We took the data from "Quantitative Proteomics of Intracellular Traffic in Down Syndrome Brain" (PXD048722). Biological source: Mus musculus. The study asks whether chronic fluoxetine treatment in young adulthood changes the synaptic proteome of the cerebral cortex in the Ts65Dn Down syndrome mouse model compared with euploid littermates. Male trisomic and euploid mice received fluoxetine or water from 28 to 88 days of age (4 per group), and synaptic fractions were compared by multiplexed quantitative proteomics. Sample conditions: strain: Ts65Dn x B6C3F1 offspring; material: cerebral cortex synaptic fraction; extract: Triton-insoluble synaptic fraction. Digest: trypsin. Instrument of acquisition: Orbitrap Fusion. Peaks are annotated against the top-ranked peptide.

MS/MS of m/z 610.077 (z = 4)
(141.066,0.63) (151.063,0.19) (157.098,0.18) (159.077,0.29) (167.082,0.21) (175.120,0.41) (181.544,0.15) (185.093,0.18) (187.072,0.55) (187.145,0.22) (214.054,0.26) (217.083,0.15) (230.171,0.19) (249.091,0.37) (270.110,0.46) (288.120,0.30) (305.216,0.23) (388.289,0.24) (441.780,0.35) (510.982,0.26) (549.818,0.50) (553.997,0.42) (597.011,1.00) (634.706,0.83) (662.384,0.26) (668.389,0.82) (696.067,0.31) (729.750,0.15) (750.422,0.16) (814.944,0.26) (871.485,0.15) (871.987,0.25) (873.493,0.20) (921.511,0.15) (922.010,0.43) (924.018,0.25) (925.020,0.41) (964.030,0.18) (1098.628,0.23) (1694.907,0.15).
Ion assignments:
* 175.120 = y1
* 441.780 = y4++
* 1098.628 = y6
* 549.818 = y6++
* 510.982 = y7+++
* 553.997 = y8+++
* 597.011 = y9+++
* 634.706 = y10+++
* 668.389 = y11+++
* 187.072 = b2
* 288.120 = b3
* 270.110 = b3-H2O
* 159.077 = a2
* 217.083 = internal DT
* 249.091 = internal TM[Oxidation]
* 305.216 = cleaved tag
Top candidate: ADTM[Oxidation]TLEEK[TMTpro]SEFK[TMTpro]QR
Probability: 0.99
Mods: oxidation on M4, a TMTpro tag on K9 and a TMTpro tag on K13 | Formula: C92[13C]14H175N23[15N]4O35S | Calculated monoisotopic mass: 2436.2816 Da | Bonds covered: 10 of 14 | Source protein: Neuronal-specific septin-3 (Septin3, Q9Z1S5) | Organism: Mus musculus | Measured neutral mass: 2436.279 Da | Residues whose order the peaks leave open: A1-D2, S10-E11, F12-Q14